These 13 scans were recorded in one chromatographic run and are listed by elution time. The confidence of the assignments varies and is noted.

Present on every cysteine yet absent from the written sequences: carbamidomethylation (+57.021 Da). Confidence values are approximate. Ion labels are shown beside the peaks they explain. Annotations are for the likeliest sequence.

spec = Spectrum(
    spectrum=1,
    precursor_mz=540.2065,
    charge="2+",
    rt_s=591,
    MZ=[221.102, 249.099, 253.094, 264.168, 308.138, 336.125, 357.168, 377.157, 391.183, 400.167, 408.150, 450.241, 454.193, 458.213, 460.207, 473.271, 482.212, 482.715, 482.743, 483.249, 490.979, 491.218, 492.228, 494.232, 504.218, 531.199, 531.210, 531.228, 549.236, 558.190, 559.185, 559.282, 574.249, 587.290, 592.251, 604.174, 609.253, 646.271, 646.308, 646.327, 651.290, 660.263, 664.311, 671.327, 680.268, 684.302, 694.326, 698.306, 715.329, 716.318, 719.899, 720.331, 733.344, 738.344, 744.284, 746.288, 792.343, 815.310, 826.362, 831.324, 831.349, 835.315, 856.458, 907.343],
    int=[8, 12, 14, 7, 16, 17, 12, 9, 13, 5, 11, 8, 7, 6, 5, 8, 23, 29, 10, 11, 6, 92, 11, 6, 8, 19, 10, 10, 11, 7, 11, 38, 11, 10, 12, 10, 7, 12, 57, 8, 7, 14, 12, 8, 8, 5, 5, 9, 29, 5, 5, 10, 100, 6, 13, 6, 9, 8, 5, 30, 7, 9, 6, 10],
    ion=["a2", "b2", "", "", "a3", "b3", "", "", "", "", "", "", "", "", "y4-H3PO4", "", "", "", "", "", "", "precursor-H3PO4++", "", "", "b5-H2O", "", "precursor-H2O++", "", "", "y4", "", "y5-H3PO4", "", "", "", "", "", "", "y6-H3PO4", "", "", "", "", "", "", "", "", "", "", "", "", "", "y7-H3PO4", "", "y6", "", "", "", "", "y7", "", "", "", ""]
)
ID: (-17.03)-QHSSVS(+79.97)SER - 0.75; else (-17.03)-QHSSVSS(+79.97)ER - 0.20

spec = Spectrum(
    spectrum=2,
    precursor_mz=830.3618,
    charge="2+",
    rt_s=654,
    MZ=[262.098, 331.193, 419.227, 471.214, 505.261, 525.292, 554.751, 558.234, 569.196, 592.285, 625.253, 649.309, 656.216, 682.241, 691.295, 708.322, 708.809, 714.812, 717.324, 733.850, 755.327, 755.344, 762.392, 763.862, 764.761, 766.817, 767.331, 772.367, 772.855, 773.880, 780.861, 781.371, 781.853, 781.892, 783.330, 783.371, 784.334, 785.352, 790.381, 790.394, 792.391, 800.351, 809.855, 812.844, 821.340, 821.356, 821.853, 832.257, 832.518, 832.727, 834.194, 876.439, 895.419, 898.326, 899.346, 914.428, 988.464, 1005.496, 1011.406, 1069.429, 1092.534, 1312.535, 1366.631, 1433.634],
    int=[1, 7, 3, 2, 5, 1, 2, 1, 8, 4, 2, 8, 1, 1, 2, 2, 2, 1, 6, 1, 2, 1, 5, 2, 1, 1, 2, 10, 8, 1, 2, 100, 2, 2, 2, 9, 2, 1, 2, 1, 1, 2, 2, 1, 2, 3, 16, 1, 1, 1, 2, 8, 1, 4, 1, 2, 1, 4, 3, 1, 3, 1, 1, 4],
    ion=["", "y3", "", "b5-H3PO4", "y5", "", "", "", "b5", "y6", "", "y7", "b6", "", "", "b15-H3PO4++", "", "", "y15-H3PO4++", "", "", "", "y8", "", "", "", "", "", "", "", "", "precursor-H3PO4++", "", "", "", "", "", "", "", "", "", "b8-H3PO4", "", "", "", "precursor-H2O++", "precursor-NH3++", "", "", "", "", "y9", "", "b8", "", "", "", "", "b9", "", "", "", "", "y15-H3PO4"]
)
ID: KS(+79.97)TGDSQNLGSSSPSK - 0.50; else KST(+79.97)GDSQNLGSSSPSK - 0.45

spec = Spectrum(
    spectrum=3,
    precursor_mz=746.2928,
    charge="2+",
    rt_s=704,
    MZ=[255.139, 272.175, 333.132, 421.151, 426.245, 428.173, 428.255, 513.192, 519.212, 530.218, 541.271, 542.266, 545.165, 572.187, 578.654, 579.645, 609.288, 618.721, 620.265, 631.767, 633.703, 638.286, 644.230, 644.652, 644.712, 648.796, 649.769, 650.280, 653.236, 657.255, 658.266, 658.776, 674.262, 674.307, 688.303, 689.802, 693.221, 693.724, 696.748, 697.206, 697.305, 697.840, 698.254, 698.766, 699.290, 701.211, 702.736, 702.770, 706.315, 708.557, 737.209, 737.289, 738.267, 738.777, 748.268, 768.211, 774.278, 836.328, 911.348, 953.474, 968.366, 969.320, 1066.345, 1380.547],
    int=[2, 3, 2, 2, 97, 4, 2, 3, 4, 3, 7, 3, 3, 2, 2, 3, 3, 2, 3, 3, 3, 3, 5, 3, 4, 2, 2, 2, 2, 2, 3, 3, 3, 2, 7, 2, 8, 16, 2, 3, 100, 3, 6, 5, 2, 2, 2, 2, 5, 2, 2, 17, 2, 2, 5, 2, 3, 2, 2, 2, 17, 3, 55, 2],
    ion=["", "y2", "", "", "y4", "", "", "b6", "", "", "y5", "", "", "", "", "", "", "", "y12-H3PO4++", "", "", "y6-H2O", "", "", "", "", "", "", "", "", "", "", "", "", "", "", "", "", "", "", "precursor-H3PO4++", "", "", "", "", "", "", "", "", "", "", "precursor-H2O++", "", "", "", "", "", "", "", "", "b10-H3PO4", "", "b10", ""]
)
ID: GPEGDGS(+79.97)RDDPGPR - 0.90
Mass error: -5.1 ppm
Order taken from the database: G1-G6, S7-D9, P11-G12, P13-R14

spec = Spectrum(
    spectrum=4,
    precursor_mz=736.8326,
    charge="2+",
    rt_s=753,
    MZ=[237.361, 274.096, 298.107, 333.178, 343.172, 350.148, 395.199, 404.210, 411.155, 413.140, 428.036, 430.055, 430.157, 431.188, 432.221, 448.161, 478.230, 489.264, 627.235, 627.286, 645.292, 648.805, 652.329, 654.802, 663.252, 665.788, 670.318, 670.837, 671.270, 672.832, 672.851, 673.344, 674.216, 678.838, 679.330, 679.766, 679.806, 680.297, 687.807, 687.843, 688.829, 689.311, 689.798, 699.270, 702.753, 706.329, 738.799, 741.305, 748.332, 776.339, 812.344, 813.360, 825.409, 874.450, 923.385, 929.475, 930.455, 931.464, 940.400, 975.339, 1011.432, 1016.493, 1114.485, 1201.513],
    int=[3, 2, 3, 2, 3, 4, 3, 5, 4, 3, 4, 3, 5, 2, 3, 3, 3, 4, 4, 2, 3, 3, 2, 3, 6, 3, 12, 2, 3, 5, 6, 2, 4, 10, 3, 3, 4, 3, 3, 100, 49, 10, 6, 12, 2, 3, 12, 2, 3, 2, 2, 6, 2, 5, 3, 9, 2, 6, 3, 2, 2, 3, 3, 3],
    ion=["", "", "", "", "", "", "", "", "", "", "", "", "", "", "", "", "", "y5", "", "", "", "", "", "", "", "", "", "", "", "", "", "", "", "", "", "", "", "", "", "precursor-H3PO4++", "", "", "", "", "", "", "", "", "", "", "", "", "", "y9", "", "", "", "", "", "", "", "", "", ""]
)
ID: S(+79.97)SKTDLQGSASPSK - 0.25; else SSKTDLQGS(+79.97)ASPSK - 0.20; else SSKTDLQGSAS(+79.97)PSK - 0.05; else anything else - 0.50

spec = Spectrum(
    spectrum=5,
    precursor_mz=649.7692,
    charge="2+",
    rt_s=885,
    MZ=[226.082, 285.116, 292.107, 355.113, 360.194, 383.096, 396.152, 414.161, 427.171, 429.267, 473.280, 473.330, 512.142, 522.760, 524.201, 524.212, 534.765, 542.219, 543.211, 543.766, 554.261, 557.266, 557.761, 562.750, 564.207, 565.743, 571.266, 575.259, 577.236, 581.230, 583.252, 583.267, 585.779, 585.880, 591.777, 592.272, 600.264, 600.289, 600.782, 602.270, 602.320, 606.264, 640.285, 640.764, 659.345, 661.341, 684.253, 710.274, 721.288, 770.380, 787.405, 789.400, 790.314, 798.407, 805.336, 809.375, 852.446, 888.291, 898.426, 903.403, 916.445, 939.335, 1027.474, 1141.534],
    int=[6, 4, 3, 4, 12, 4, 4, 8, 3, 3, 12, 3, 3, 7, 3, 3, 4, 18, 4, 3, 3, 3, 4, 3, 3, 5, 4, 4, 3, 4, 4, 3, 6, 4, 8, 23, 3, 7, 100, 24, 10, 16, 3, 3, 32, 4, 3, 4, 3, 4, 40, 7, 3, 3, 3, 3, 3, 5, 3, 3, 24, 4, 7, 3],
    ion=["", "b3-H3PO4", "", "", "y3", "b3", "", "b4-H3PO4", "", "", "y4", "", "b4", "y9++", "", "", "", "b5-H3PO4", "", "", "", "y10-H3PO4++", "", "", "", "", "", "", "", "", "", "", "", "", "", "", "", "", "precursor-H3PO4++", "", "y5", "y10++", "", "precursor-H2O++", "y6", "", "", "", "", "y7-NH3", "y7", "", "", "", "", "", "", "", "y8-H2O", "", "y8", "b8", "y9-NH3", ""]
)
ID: SS(+79.97)QEQGELQGR - 0.85; else S(+79.97)SQEQGELQGR - 0.10
Mass error: -4.7 ppm
Order taken from the database: Q9-R11

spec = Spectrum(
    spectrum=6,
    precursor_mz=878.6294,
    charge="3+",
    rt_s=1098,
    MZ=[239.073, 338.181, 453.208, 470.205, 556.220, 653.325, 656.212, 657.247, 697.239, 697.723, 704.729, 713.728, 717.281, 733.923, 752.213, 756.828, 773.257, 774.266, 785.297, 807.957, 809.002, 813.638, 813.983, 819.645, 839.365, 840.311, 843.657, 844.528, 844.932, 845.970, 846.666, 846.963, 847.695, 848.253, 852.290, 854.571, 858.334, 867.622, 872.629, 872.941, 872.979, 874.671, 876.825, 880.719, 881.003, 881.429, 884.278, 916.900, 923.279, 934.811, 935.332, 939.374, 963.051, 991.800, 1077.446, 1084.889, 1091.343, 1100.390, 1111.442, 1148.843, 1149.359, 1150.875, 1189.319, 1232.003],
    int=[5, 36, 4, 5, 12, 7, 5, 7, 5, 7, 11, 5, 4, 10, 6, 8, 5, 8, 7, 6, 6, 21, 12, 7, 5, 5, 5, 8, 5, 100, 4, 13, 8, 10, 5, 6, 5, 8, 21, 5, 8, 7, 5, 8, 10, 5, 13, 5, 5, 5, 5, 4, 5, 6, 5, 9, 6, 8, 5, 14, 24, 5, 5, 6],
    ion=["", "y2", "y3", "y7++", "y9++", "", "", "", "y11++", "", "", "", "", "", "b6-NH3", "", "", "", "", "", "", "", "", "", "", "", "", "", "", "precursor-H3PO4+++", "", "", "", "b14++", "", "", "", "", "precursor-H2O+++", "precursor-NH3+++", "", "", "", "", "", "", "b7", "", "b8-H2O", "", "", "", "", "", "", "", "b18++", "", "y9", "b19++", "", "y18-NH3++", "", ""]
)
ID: NSDRS(+79.97)EDGYHS(+79.97)DGDYGEHDYR - 0.35; else NS(+79.97)DRSEDGYHS(+79.97)DGDYGEHDYR - 0.30; else NSDRS(+79.97)EDGY(+79.97)HSDGDYGEHDYR - 0.10; else NS(+79.97)DRSEDGY(+79.97)HSDGDYGEHDYR - 0.10

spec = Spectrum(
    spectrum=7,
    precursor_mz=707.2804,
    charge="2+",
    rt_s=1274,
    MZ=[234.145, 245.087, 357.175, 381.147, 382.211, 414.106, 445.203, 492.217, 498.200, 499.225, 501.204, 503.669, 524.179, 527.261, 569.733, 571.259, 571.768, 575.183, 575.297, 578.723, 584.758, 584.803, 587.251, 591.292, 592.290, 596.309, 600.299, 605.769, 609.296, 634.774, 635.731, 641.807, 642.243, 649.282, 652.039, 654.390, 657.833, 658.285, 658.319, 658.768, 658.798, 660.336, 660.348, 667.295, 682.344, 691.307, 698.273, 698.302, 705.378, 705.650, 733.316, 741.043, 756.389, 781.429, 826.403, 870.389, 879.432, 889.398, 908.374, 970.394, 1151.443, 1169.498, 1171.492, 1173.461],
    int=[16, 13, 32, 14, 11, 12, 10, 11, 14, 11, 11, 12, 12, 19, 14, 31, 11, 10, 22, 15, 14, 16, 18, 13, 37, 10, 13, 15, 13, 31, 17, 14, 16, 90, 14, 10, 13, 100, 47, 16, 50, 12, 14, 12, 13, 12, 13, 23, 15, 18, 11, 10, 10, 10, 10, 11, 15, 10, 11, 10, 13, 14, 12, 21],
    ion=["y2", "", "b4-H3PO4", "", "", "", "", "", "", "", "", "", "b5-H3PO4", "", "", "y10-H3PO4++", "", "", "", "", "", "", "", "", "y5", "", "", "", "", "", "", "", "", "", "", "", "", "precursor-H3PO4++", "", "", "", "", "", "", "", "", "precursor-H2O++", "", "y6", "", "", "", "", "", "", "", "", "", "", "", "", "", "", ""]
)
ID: SSS(+79.97)IS(+79.97)SIDKDSK - 0.25; else S(+79.97)SS(+79.97)ISSIDKDSK - 0.15; else SSS(+79.97)ISS(+79.97)IDKDSK - 0.15; else S(+79.97)S(+79.97)SISSIDKDSK - 0.15; else anything else - 0.30

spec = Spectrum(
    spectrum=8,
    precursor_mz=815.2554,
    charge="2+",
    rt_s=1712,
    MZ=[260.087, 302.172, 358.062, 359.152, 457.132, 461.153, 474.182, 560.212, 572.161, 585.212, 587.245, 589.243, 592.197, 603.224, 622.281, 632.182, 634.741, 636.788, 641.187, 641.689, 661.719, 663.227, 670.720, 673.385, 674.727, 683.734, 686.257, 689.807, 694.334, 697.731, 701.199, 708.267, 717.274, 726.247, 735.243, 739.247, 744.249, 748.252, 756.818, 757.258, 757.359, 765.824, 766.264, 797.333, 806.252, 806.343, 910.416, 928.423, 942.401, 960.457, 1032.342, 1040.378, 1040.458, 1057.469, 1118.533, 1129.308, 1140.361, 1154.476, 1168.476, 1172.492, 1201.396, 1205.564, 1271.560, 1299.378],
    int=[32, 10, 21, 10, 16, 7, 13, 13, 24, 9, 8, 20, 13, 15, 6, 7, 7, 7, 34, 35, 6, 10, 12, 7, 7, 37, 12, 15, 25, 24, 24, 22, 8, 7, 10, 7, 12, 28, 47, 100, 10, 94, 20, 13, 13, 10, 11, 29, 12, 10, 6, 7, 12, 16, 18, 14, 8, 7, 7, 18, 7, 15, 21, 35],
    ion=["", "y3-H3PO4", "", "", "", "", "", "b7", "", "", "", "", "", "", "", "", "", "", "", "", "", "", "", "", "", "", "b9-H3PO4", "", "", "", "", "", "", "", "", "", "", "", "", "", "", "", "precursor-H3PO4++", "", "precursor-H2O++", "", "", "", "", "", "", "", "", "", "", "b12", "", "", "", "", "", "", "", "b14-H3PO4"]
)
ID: MGGAGGEGS(+79.97)DDDTS(+79.97)LT - 0.70; else MGGAGGEGS(+79.97)DDDT(+79.97)SLT - 0.15; else anything else - 0.15

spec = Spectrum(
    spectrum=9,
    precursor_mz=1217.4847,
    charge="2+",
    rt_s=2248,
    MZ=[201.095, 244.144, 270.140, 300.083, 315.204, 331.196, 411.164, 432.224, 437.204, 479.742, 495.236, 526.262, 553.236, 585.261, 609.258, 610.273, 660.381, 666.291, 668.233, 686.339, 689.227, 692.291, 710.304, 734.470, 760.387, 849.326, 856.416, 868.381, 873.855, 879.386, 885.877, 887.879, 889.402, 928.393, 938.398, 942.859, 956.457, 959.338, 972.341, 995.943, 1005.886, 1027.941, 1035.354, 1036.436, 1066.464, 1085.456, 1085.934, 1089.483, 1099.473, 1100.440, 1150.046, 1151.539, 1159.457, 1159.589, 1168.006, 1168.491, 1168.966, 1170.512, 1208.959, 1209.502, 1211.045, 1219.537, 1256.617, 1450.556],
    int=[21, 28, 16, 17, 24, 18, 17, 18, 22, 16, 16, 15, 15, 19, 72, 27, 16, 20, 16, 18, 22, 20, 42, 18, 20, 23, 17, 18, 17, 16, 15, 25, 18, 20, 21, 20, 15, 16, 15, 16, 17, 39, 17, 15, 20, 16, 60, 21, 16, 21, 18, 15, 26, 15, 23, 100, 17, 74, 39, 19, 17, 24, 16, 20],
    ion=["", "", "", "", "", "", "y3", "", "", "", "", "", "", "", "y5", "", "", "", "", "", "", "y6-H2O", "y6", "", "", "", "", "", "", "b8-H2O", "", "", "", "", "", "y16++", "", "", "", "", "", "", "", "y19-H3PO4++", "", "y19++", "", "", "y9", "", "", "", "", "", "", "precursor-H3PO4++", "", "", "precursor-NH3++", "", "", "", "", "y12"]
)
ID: YTPTSPSYSPSS(+79.97)PEYTPTS(+79.97)PK - 0.40; else YTPTSPSYSPSS(+79.97)PEYTPT(+79.97)SPK - 0.25; else YTPTSPSYSPS(+79.97)SPEYTPTS(+79.97)PK - 0.05; else anything else - 0.30

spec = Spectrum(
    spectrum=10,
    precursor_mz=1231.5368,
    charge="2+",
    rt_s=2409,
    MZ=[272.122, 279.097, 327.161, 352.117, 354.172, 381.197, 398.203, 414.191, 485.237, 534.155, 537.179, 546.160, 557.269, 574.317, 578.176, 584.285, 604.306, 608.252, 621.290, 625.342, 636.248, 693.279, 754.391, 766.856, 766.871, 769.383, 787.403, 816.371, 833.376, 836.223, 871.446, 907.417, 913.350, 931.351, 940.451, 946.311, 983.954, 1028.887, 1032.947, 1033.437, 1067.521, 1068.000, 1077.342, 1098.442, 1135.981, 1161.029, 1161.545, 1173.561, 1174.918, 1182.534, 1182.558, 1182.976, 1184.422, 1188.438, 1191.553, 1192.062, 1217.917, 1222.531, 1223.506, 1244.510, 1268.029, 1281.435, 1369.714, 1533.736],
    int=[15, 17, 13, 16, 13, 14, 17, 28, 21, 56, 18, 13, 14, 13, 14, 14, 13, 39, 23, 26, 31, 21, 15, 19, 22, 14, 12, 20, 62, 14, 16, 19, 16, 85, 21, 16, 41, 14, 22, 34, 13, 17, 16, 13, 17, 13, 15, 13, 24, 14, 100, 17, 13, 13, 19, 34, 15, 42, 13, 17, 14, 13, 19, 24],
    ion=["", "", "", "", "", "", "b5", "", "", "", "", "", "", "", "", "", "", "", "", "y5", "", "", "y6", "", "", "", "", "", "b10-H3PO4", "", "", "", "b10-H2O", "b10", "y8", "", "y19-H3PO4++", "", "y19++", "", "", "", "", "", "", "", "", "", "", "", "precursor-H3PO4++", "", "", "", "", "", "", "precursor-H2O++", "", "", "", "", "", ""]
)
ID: GPAATPGS(+79.97)PDPGPGPWGEEHLAER - 0.90
Mass error: -4.4 ppm
Order taken from the database: G1-T5, P6-D10, P11-W16, G17-E18, H20-R24

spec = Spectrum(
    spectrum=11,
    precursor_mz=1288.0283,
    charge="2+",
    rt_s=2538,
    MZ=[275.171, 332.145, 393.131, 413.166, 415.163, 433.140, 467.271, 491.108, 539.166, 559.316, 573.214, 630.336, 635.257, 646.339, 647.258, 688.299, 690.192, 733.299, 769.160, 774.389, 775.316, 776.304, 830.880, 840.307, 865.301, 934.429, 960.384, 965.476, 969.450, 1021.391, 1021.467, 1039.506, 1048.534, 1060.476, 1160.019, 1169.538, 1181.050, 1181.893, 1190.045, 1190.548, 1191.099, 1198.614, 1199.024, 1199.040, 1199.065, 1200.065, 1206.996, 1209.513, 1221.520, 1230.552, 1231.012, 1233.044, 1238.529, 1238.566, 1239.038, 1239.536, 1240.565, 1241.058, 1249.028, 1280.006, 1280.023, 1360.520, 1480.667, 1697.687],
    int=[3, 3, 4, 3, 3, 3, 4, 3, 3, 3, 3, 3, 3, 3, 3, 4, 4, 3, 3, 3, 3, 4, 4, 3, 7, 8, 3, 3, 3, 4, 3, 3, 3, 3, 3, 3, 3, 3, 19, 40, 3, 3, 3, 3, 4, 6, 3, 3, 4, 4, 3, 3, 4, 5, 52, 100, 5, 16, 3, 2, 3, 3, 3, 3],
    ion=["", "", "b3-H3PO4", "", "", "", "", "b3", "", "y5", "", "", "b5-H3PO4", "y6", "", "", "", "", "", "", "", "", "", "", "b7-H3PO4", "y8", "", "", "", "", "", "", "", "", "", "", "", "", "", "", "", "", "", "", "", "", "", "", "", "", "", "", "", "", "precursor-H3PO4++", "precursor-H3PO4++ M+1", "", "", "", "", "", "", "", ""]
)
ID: S(+79.97)RS(+79.97)IEDDEEGHLICQSGDVLR - 0.75; else S(+79.97)RSIEDDEEGHLICQS(+79.97)GDVLR - 0.10

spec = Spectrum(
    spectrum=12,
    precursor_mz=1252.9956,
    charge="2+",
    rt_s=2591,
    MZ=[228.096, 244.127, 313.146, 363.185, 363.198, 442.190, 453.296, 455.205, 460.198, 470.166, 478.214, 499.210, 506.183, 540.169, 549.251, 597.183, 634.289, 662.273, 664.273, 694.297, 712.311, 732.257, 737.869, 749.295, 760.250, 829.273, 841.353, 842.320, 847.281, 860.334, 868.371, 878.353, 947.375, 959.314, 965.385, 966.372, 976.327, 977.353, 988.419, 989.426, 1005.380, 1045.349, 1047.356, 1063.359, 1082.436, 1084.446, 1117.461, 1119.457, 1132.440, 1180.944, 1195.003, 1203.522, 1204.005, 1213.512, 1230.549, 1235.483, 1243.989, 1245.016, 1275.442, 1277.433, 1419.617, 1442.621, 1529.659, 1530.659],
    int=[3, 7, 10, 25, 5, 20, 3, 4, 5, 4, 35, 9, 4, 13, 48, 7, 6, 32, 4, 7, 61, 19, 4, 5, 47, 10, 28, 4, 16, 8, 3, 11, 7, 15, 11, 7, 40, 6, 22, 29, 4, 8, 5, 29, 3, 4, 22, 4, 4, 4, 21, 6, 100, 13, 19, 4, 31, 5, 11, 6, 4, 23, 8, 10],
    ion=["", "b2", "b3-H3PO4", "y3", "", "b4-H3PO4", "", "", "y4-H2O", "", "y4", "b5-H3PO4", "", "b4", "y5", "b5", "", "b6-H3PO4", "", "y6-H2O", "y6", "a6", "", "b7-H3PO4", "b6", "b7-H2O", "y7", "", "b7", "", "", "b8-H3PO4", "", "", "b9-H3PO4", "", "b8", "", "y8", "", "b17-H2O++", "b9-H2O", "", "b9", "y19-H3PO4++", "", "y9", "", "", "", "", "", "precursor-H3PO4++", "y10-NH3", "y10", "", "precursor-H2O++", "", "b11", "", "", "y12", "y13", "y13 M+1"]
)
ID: KDS(+79.97)EGYSESPDLEFEYADTDK - 0.98
Mass error: -1.0 ppm
Order taken from the database: K1-D2, S3-E4, P10-D11, T19-K21

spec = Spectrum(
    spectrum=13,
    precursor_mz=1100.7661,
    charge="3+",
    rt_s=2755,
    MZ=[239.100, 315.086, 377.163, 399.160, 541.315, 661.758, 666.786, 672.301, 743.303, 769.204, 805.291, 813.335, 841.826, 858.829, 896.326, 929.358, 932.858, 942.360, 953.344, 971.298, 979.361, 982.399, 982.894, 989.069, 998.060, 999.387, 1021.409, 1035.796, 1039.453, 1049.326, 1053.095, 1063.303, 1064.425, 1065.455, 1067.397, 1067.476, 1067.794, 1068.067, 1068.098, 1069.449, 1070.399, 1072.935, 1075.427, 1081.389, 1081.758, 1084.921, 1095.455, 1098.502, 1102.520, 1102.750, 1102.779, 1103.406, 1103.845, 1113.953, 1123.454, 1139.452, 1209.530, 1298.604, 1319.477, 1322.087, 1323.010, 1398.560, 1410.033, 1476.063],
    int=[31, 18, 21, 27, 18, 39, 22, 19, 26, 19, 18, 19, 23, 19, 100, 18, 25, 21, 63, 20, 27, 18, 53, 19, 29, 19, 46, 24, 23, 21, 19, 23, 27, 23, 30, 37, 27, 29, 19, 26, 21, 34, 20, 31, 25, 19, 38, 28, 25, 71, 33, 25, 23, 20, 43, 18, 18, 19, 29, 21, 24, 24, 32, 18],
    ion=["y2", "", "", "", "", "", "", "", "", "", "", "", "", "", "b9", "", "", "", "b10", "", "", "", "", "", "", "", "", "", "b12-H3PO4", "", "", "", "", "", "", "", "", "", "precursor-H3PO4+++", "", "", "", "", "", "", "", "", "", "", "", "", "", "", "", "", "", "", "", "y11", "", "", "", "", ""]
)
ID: FPS(+79.97)GNQGGAGPSQGSGGGTGGSVYTEDNDDDLYG - 0.60; else anything else - 0.40

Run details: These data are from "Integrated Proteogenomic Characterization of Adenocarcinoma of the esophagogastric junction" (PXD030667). Sample species: Homo sapiens. Digestion enzyme: trypsin. Run on autoflex.